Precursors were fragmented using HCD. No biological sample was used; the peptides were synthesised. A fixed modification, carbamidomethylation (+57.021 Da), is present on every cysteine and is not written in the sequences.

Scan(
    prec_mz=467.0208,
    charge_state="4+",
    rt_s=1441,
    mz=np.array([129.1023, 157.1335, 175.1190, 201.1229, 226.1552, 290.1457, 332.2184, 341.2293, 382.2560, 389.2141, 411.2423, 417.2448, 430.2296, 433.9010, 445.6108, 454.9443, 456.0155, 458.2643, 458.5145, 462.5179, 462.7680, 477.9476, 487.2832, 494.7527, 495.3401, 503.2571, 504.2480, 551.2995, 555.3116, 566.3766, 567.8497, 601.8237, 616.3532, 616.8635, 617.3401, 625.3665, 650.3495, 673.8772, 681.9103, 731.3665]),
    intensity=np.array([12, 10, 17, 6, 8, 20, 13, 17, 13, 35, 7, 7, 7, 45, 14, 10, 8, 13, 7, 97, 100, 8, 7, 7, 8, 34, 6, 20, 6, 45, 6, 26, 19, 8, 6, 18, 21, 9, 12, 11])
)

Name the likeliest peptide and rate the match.
ALRPKPTLEKDLNVDR
Match probability: 99%

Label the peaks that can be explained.
462.7680 -> p-NH3⁴⁺ | 462.5179 -> p-H2O⁴⁺ | 433.9010 -> y_11³⁺ | 566.3766 -> b_5 | 389.2141 -> y_3 | 503.2571 -> y_4 | 601.8237 -> y_10²⁺ | 650.3495 -> y_11²⁺ | 551.2995 -> y_9²⁺ | 290.1457 -> y_2 | 625.3665 -> b_11²⁺ | 341.2293 -> b_3 | 175.1190 -> y_1 | 332.2184 -> b_6²⁺ | 382.2560 -> int RPK | 681.9103 -> b_12²⁺ | 731.3665 -> y_6 | 454.9443 -> b_12³⁺ | 157.1335 -> a_2 | 495.3401 -> int LRPK | 226.1552 -> int PK | 494.7527 -> y_8²⁺ | 417.2448 -> b_11³⁺ | 430.2296 -> y_7²⁺ | 567.8497 -> b_10²⁺

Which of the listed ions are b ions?
b3, b5, b6, b10, b11 and b12.

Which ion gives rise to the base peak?
Peak at m/z 462.7680, assigned p-NH3⁴⁺: the whole peptide after loss of ammonia.

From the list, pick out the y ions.
y1, y2, y3, y4, y6, y7, y8, y9, y10 and y11.